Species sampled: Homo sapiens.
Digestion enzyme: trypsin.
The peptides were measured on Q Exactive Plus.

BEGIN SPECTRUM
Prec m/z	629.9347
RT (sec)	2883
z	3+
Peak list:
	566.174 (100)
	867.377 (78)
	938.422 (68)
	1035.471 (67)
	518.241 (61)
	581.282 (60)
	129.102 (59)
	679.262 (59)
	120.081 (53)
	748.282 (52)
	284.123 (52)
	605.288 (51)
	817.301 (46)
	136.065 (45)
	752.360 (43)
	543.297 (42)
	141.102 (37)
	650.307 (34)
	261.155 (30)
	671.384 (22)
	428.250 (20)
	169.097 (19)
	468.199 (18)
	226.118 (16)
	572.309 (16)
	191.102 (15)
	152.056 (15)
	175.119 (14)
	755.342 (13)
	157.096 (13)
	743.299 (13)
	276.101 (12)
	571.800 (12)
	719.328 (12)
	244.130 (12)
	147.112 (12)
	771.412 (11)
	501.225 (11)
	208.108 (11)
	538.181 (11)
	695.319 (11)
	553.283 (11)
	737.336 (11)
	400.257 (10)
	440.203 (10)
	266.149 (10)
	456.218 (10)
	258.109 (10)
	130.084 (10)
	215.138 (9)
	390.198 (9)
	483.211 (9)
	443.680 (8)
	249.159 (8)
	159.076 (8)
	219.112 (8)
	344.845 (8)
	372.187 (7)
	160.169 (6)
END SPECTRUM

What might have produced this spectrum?
HS[Phospho]GGFLSSPADFSQENK
Conf.: high

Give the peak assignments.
[(120.081, "F immonium"), (129.102, "y(1)-H2O+"), (130.084, "y(1)-NH3+"), (141.102, "PA-CO internal"), (147.112, "y(1)+"), (169.097, "PA internal"), (244.130, "y(2)-NH3+"), (258.109, "QE internal"), (261.155, "y(2)+"), (284.123, "PAD internal"), (372.187, "y(3)-H2O+"), (390.198, "y(3)+"), (468.199, "b(5)-H3PO4+"), (501.225, "y(4)-NH3+"), (518.241, "y(9)++"), (538.181, "a(5)+"), (566.174, "b(5)+"), (581.282, "b(6)-H3PO4+"), (605.288, "y(5)+"), (679.262, "b(6)+"), (748.282, "b(7)-H2O+"), (752.360, "y(6)+"), (755.342, "b(8)-H3PO4+"), (867.377, "y(7)+"), (938.422, "y(8)+"), (1035.471, "y(9)+")]